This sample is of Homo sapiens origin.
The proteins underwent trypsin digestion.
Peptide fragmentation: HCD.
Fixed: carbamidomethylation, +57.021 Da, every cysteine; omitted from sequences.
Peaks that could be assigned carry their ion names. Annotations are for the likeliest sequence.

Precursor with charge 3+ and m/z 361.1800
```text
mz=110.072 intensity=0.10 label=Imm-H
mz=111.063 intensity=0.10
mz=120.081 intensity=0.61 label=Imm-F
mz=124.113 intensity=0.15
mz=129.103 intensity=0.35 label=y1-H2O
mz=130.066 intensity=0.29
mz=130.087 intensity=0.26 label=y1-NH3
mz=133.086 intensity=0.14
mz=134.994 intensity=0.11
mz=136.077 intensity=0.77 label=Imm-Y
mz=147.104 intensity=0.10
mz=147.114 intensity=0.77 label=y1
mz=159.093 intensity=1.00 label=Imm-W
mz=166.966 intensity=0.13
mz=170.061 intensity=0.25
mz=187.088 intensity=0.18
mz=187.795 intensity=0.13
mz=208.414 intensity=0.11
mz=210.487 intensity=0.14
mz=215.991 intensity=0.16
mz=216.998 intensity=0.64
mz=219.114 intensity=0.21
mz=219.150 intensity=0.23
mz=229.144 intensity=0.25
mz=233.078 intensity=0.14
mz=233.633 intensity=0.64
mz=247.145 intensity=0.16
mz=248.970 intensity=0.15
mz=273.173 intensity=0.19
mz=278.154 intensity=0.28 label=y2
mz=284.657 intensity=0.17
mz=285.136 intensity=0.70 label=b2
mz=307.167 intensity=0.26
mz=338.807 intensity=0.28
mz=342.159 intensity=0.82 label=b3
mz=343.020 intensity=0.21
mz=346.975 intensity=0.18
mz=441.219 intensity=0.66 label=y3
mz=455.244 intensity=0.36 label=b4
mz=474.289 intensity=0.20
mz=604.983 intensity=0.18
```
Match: FHGLWYMK (very likely)
Mods: none
Chemical formula: C54H72N12O10S
Calculated mass: 1080.5215 Da
Precursor mass error: -3.1 ppm
Bonds covered: 6 of 7
Observed mass: 1080.518 Da
Residues the ladder does not order: F1-H2